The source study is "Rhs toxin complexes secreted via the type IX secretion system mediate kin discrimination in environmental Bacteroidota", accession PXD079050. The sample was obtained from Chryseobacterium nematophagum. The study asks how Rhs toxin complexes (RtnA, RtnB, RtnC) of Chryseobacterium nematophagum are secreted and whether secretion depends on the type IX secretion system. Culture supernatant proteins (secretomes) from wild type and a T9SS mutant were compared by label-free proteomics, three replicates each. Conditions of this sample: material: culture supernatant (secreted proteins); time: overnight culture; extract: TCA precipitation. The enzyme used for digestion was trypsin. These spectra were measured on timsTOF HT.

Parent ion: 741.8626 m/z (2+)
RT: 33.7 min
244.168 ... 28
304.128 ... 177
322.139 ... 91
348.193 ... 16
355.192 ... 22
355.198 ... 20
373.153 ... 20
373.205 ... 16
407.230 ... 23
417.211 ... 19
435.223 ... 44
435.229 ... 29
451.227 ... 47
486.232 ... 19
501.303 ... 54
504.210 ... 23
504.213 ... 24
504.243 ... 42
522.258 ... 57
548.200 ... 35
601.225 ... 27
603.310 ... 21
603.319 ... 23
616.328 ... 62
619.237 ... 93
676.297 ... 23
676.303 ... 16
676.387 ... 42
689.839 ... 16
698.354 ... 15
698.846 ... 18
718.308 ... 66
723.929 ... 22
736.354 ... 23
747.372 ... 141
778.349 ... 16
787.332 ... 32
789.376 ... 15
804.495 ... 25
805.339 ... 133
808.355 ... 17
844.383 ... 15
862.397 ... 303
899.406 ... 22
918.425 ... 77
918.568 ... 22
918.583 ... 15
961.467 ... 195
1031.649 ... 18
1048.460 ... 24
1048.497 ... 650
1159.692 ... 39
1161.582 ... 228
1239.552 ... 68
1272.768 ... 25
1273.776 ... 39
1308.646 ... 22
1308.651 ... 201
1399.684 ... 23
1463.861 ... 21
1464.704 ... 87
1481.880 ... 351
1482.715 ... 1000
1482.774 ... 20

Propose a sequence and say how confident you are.
SSFLSVDMDKEPK (prob. 99%)

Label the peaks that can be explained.
  1482.715 parent
  1048.497 y9
  862.397 y7
  1161.582 y10
  1308.651 y11
  961.467 y8
  304.128 b3-H2O
  747.372 y6
  322.139 b3
  1239.552 b11
  616.328 y5
  522.258 b5
  501.303 y4
  435.223 b4
  504.243 b5-H2O
  244.168 y2
  504.213 MDKE internal
  407.230 a4
  736.354 b7
  603.310 b6-H2O
  355.198 y3-H2O
  417.211 b4-H2O
  689.839 y12-NH3(2+)
  373.205 y3
  348.193 SFL internal
  844.383 y7-H2O
  698.354 y12(2+)

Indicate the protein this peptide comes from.
Protease complex subunit PrcB family protein (D1632_14570, A0A3M7L7Q8), residues 61 to 73.

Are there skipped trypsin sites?
The number of missed sites is 1: after K10.

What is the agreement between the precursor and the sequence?
The error is +2.3 ppm, given a calculated m/z of 741.8609.